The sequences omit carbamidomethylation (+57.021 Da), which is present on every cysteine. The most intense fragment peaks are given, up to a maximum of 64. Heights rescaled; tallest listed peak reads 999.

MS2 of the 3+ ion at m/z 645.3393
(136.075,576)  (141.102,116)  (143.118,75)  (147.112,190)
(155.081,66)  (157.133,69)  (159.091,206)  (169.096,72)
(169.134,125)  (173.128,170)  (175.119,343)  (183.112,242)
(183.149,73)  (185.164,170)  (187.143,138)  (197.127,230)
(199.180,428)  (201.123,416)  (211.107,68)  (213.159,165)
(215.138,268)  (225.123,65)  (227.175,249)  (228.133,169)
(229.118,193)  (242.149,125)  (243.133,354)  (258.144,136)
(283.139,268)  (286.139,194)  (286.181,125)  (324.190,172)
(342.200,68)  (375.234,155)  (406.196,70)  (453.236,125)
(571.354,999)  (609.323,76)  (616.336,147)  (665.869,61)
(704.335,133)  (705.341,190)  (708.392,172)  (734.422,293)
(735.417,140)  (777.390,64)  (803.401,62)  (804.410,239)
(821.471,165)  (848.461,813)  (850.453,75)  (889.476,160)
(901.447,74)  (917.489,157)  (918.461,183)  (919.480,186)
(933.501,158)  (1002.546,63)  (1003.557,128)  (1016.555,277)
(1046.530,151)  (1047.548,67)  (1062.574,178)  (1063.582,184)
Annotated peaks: 136.075 is imm. Y; 141.102 is internal PA-28; 169.096 is internal PA; 169.134 is internal PV-28; 175.119 is y1; 185.164 is internal VL-28; 197.127 is internal PV; 201.123 is a2; 211.107 is b2-18; 213.159 is internal VL; 215.138 is internal LE-28; 225.123 is internal LE-18; 229.118 is b2; 243.133 is internal LE; 283.139 is internal NPA; 286.181 is y5(2+); 324.190 is b3-18; 342.200 is b3; 375.234 is y3; 406.196 is internal LEY; 453.236 is b4-18; 571.354 is y5; 734.422 is y6; 804.410 is b7; 848.461 is y7; 918.461 is b8; 1016.555 is y9
Candidates:
1) EVLEYLGNPANYPVSIR | 0.99
PTMs: none
Chemical formula: C88H136N22O27
Mass error: +0.8 ppm
Intensity explained: 57%
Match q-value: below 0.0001
Observed mass: 1932.996 Da

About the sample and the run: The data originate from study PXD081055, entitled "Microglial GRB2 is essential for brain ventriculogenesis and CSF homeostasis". Sampled organism(s): Mus musculus. Sample details: material: whole brain; genotype: wild type (Grb2 fl/fl control). Proteolysis: trypsin. Instrument and fragmentation method: Q Exactive Plus, HCD.